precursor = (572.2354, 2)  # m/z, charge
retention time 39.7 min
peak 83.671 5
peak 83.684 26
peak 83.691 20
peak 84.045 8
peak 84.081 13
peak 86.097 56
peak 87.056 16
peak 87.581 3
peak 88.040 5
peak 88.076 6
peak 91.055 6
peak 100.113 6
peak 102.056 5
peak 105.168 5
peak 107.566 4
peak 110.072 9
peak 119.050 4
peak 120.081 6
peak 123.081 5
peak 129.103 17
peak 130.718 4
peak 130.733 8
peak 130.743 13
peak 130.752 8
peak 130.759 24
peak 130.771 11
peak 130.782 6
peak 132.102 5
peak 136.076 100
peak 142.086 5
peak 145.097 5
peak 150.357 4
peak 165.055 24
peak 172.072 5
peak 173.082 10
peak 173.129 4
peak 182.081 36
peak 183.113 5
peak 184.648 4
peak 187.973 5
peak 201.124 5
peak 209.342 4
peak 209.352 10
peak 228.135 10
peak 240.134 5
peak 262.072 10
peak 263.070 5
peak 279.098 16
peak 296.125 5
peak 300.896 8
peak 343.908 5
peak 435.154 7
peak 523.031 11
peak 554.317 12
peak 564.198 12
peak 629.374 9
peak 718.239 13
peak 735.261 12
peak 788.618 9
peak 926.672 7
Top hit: ATDM(+15.99)EGNLNY
How sure: 99%
Modified residues: oxidation on M4
Molecular formula: C46H70N12O20S
Calculated mass: 1142.4550 Da
Error: +1.1 ppm
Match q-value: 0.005
Protein: Cadherin-4 (CDH4, P55283)
Protein positions: 361-370
Precursor neutral mass: 1142.456 Da
Order not shown by the fragments: A1-M4, G6-N7
Peaks accounted for:
Imm-Y	136.076
Imm-L/I	86.097
y1+	182.081
y2-NH3+	279.098
Imm-N	87.056
b7-NH3+	718.239
b7+	735.261
b5+	564.198
Imm-E-H2O	84.045
b4+	435.154
y2+	296.125
Imm-D	88.040
a2+	145.097
Imm-E	102.056

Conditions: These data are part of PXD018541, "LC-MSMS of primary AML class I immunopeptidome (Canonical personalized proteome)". Sample from Homo sapiens. The sample: material: leukemic blasts; clinical group: acute myeloid leukemia; extract: MHC class I peptides. Protease: none. Measured on Q Exactive HF.